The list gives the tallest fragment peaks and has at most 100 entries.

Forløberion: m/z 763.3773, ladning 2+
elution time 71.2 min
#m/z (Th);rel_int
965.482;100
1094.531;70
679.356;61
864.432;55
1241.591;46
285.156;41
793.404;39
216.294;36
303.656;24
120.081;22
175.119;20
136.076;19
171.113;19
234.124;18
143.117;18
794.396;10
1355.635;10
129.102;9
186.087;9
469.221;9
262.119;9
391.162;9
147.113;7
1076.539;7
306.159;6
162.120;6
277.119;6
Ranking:
1. VANFETANPLYMR | confident, 99%
PTMs: none | Calculated monoisotopic mass: 1524.7395 Da | Mass error: +0.4 ppm | Share of listed intensity explained: 85% | Cleavages seen: 10 of 12 | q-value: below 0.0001 | Protein match: Probable manganese-dependent inorganic pyrophosphatase (ppaC, O68579) | Position in protein: 101-113 | Observed mass: 1524.740 Da
Assigned peaks: 175.119 y(1); 306.159 y(2); 469.221 y(3); 679.356 y(5); 793.404 y(6); 864.432 y(7); 965.482 y(8); 1094.531 y(9); 1241.591 y(10); 1355.635 y(11); 171.113 b(2); 285.156 b(3); 143.117 a(2); 186.087 int AN; 234.124 int NF-CO; 262.119 int NF; 277.119 int FE; 391.162 int NFE; 120.081 F immonium; 136.076 Y immonium

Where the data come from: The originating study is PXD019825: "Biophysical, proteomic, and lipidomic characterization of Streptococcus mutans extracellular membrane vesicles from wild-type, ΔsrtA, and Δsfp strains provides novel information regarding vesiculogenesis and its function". organism=Streptococcus mutans serotype C. Streptococcus mutans wild type and deletion mutants of sortase A and the 4'-phosphopantetheinyl transferase Sfp were compared. These runs are the proteomes of cytoplasmic membrane preparations from each strain. The design tests how the gene deletions change the membrane proteome. Sample conditions: material: cytoplasmic membrane; medium: Terleckyj defined medium; genotype: wild type. Enzyme used for proteolysis: trypsin. Spectra were acquired on Q Exactive HF.